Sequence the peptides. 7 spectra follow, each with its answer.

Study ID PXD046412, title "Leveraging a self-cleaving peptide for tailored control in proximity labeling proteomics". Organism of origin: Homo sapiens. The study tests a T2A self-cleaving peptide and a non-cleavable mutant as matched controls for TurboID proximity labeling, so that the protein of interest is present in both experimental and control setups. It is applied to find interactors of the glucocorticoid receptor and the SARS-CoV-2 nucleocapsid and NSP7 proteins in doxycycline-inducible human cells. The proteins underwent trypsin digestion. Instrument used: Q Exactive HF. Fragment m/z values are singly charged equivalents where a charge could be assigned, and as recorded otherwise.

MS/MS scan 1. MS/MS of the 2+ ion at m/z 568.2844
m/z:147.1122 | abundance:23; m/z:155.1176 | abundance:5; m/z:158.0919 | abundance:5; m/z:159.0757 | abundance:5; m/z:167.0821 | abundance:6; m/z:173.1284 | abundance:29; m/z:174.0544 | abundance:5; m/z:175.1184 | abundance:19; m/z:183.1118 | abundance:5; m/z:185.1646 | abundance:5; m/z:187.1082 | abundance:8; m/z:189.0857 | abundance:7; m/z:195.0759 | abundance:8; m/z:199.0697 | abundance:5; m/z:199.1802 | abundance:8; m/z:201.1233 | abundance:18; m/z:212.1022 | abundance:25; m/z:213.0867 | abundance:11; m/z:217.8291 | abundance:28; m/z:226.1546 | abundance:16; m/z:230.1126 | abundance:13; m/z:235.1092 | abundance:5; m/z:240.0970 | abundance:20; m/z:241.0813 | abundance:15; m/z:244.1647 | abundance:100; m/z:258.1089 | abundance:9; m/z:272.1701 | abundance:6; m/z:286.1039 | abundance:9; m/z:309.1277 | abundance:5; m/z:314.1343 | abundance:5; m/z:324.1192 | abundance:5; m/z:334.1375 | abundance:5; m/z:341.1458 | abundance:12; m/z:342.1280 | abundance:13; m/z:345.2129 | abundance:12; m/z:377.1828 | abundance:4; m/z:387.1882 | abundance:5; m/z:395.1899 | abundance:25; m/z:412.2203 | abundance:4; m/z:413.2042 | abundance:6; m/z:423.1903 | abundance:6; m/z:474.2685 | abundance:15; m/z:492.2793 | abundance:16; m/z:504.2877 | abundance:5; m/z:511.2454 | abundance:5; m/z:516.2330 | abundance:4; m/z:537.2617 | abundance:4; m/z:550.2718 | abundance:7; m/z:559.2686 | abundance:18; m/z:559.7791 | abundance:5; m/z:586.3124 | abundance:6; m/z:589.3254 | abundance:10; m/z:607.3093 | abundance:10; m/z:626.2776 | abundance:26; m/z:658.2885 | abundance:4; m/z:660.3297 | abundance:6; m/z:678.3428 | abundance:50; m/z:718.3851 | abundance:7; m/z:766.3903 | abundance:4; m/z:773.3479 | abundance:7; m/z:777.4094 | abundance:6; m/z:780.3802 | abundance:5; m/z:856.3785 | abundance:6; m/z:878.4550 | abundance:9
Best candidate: QETVADFTPK
Reliability: 0.99
Explained intensity: 58% | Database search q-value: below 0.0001 | Observed mass: 1134.554 Da
Ion assignments:
147.11 → y1
244.16 → y2
345.21 → y3
492.28 → y4
607.31 → y5
678.34 → y6
777.41 → y7
878.46 → y8
258.11 → b2
226.15 → y2-H2O
474.27 → y4-H2O
660.33 → y6-H2O
240.10 → b2-H2O
241.08 → b2-NH3
341.15 → b3-H2O
342.13 → b3-NH3
511.25 → b5-H2O
626.28 → b6-H2O
773.35 → b7-H2O
230.11 → a2
173.13 → internal TV-CO
183.11 → internal TV-H2O
201.12 → internal TV
334.14 → internal ADF
387.19 → internal TVAD

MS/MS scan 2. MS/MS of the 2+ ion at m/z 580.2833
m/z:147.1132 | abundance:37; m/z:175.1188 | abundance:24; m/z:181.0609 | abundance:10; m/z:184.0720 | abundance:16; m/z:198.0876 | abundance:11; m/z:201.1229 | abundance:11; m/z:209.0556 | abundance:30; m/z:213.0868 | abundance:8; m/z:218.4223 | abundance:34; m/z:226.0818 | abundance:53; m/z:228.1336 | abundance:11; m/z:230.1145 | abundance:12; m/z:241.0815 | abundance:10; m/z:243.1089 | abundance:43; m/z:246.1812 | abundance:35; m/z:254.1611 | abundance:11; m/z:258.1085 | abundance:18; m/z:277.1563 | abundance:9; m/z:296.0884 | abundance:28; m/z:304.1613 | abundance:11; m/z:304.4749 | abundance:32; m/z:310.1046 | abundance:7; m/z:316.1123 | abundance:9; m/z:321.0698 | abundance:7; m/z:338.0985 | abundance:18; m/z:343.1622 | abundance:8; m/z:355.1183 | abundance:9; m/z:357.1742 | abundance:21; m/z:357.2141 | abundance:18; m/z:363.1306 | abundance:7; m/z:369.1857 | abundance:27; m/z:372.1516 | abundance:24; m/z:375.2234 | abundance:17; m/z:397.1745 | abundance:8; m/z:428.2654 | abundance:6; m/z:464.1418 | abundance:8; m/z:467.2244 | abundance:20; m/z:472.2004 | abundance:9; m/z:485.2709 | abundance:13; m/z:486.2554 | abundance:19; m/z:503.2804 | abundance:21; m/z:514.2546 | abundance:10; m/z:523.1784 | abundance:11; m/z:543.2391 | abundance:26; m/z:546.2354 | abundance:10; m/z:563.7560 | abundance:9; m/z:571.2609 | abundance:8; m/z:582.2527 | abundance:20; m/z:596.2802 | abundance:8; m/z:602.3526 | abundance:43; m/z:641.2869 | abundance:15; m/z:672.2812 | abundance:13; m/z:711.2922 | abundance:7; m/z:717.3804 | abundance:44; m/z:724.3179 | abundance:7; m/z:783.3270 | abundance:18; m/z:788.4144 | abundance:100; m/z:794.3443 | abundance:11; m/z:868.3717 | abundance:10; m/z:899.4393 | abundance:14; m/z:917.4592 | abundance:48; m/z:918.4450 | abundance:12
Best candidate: NQEADVQEVK
Reliability: 0.99
Explained intensity: 53% | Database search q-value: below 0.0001 | Observed mass: 1158.552 Da
Ion assignments:
147.11 → y1
246.18 → y2
375.22 → y3
503.28 → y4
602.35 → y5
717.38 → y6
788.41 → y7
917.46 → y8
243.11 → b2
372.15 → b3
357.21 → y3-H2O
485.27 → y4-H2O
486.26 → y4-NH3
899.44 → y8-H2O
514.25 → y9-H2O(2+)
226.08 → b2-NH3
228.13 → internal VQ
230.11 → internal QE-CO
258.11 → internal QE
316.11 → internal EAD
343.16 → internal DVQ
357.17 → internal VQE
472.20 → internal DVQE

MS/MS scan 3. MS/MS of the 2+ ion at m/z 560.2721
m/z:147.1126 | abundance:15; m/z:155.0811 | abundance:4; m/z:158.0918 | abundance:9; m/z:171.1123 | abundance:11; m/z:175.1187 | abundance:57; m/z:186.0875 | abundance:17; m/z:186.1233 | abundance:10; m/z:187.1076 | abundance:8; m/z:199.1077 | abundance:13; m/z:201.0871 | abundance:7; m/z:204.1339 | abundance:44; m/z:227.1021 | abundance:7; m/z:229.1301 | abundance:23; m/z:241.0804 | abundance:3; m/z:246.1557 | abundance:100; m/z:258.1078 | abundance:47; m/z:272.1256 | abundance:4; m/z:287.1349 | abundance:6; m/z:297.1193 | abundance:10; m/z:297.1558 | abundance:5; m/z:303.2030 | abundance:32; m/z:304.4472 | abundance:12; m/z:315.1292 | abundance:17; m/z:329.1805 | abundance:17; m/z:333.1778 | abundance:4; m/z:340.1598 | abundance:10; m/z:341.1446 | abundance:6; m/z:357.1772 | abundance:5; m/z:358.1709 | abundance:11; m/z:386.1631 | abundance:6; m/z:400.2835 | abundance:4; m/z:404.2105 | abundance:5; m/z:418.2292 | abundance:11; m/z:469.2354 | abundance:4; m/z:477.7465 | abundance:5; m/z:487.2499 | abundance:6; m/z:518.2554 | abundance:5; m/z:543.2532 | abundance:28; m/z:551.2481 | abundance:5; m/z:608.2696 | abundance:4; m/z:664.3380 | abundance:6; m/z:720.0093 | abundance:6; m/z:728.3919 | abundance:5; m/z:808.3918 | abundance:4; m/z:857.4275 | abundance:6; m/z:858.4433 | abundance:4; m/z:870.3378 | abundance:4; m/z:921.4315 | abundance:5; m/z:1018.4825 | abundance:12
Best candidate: TPEQIM(ox)QEK
Reliability: 0.90
Explained intensity: 13% | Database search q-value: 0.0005 | Observed mass: 1118.530 Da
Ion assignments:
147.11 → y1
404.21 → y3
551.25 → y4
664.34 → y5
921.43 → y7
1018.48 → y8
199.11 → b2
487.25 → y4-CH4SO
728.39 → y6-CH4SO
171.11 → a2

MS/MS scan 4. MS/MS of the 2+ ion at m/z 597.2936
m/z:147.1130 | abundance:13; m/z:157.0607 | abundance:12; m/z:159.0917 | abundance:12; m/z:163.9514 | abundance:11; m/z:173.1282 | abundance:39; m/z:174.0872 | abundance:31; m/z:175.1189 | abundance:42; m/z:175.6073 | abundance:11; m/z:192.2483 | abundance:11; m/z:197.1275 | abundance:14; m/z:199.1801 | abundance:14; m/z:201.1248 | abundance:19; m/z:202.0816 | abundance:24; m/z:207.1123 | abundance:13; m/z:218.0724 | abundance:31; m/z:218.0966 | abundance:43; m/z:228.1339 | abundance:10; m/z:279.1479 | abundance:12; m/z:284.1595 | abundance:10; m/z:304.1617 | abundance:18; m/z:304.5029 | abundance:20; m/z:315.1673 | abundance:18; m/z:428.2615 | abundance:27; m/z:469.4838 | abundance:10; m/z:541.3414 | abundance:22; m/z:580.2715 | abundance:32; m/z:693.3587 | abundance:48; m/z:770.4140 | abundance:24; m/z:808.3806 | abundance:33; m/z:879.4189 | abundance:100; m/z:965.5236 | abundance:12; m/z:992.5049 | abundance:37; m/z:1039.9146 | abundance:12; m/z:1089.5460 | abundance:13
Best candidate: NSLADIFEER
Reliability: 0.99
Explained intensity: 55% | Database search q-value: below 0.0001 | Observed mass: 1192.573 Da
Ion assignments:
175.12 → y1
304.16 → y2
580.27 → y4
693.36 → y5
808.38 → y6
879.42 → y7
992.50 → y8
202.08 → b2
315.17 → b3
174.09 → a2
173.13 → internal SL-CO
201.12 → internal SL

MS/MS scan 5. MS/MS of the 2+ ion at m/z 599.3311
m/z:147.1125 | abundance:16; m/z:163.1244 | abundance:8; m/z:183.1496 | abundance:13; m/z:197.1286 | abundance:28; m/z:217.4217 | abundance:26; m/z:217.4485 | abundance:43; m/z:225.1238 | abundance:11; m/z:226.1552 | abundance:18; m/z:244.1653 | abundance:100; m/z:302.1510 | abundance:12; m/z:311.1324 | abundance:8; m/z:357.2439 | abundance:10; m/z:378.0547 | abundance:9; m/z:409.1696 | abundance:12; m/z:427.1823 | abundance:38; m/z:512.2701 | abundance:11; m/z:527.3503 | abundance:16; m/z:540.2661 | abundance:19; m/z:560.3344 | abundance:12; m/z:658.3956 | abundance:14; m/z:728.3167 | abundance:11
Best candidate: (pyro)-QISDLMGLIPK
Reliability: 0.99
Explained intensity: 68% | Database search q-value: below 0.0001 | Observed mass: 1196.648 Da
Ion assignments:
147.11 → y1
244.17 → y2
527.35 → y5
658.40 → y6
225.12 → b2
427.18 → b4
540.27 → b5
226.16 → y2-H2O
409.17 → b4-H2O
197.13 → a2
512.27 → a5
302.15 → internal LMG

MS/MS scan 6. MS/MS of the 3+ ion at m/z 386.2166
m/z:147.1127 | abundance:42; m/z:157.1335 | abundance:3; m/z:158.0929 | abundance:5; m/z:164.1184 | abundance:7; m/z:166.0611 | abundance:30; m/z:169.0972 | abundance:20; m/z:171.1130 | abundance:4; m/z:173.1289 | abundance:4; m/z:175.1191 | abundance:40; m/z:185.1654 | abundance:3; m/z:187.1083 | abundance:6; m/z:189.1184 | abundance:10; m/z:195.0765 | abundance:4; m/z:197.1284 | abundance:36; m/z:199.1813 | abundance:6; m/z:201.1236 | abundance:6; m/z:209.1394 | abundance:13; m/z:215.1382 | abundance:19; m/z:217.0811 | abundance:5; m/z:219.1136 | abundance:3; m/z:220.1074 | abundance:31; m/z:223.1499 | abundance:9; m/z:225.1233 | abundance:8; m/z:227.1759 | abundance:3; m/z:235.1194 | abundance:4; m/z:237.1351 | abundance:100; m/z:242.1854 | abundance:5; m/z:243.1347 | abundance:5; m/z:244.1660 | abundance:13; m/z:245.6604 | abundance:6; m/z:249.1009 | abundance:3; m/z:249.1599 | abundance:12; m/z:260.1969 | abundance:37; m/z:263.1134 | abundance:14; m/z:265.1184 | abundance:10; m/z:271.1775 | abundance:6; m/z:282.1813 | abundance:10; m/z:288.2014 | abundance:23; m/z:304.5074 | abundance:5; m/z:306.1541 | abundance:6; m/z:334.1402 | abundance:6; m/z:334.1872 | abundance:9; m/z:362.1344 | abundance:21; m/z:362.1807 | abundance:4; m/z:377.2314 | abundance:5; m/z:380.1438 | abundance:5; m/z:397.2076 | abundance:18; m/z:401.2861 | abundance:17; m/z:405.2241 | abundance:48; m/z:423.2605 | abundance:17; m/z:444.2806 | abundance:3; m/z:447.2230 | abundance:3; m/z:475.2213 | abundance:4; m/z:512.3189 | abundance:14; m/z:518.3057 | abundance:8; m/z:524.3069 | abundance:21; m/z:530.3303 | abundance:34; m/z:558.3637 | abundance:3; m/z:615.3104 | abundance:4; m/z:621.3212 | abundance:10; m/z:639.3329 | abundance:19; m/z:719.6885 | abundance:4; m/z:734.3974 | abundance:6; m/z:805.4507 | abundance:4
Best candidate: VHPALDTYIK
Reliability: 0.99
Explained intensity: 46% | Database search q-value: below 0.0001 | Observed mass: 1155.628 Da
Ion assignments:
147.11 → y1
260.20 → y2
423.26 → y3
524.31 → y4
639.33 → y5
237.14 → b2
334.19 → b3
405.22 → b4
518.31 → b5
242.19 → y2-H2O
621.32 → y5-H2O
805.45 → y7-H2O
209.14 → a2
377.23 → a4
282.18 → internal PAL
306.15 → internal HPA
362.13 → internal DTY-H2O
380.14 → internal DTY
397.21 → internal PALD

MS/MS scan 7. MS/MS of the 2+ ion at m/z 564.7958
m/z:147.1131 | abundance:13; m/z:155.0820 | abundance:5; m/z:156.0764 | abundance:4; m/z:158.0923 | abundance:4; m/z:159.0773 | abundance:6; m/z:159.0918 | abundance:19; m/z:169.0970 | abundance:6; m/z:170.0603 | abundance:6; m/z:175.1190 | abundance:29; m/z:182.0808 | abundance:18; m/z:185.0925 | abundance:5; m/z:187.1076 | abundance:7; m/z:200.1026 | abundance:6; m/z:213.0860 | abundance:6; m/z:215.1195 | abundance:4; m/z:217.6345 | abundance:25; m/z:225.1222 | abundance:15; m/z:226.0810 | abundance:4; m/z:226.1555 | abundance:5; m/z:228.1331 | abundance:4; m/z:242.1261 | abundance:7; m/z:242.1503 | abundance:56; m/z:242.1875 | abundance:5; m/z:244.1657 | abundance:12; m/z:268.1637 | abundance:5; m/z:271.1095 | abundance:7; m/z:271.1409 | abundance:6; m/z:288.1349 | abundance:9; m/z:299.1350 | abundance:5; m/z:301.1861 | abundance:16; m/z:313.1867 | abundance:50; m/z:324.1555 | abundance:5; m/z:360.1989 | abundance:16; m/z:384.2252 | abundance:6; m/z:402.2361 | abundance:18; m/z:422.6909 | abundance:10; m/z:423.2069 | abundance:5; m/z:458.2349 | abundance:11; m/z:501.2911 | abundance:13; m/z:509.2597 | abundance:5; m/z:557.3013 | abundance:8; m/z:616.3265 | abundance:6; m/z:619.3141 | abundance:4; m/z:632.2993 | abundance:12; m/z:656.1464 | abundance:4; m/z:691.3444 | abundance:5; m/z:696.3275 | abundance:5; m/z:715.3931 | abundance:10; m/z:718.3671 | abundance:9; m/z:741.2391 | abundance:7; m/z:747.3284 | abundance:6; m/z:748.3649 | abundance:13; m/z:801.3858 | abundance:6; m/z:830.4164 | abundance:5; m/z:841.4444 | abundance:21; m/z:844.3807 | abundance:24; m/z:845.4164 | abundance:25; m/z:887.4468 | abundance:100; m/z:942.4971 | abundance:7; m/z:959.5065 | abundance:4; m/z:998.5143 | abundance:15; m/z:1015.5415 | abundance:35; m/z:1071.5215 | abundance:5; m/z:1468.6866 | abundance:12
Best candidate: WTGGAVVSSHK
Reliability: 0.90
Explained intensity: 14% | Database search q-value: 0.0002 | Observed mass: 1127.577 Da
Ion assignments:
147.11 → y1
458.23 → y4
557.30 → y5
841.44 → y9
942.50 → y10
288.13 → b2
845.42 → b9
159.09 → imm. W